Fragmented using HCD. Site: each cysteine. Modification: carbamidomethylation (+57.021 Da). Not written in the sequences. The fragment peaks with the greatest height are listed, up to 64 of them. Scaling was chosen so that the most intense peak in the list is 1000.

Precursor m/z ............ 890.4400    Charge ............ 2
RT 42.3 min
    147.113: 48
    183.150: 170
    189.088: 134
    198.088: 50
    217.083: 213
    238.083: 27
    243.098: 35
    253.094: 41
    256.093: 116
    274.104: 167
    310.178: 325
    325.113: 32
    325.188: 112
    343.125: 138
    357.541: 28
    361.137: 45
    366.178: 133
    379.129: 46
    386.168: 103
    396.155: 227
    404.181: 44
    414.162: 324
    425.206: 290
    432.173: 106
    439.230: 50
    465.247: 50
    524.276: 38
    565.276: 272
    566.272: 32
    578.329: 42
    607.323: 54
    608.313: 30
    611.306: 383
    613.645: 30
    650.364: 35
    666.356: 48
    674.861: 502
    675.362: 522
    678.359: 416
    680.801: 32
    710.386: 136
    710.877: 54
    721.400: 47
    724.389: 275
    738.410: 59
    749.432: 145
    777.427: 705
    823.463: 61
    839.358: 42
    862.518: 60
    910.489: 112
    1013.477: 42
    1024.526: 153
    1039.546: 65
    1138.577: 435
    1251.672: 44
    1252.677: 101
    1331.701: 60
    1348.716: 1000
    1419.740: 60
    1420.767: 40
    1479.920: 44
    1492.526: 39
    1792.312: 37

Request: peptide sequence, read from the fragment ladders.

The neutral mass is 1778.865 Da for the 2+ precursor at m/z 890.4400.

With water plus a proton (19.018) as the starting point, the y ladder from the C-terminus reads:
y1 147.113: +128.095 = K
y2 310.178: +163.065 = Y
y3 425.206: +115.028 = D
y4 524.276: +99.070 = V
y5 611.306: +87.030 = S
y6 724.389: +113.083 = L/I
y7 823.463: +99.074 = V
y8 910.489: +87.026 = S
y9 1024.526: +114.037 = N
y10 1138.577: +114.051 = N
y11 1251.672: +113.095 = L/I
y12 1348.716: +97.044 = P
y13 1419.740: +71.024 = A
Remaining mass between the last y ion and MH+: 360.13 = an open gap

For the b series, read from the N-terminus and start from a proton (1.007):
b2 217.083: +216.076 = a mass that would fit D + T, or E + S
b3 274.104: +57.021 = G
b4 361.137: +87.033 = S
b5 432.173: +71.036 = A

Partial sequence: (216.076 Da)GSAPLNNSVLSVDYK. Leu and Ile weigh the same, so both are written L.

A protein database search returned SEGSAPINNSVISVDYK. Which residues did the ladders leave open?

216.076 = SE (calculated 216.075)
The peptide's calculated mass is 1778.869 Da.

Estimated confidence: probable, 90%
Peak annotations: [(147.11, "y1+"), (189.09, "a2+"), (217.08, "b2+"), (256.09, "b3-H2O+"), (274.10, "b3+"), (310.18, "y2+"), (325.19, "int PIN"), (343.13, "b4-H2O+"), (361.14, "b4+"), (404.18, "a5+"), (414.16, "b5-H2O+"), (425.21, "y3+"), (432.17, "b5+"), (439.23, "int PINN"), (524.28, "y4+"), (611.31, "y5+"), (666.36, "y12-NH3++"), (674.86, "y12++"), (675.36, "y12++ isotope"), (710.39, "y13++"), (724.39, "y6+"), (823.46, "y7+"), (910.49, "y8+"), (1024.53, "y9+"), (1138.58, "y10+"), (1251.67, "y11+"), (1331.70, "y12-NH3+"), (1348.72, "y12+"), (1419.74, "y13+")]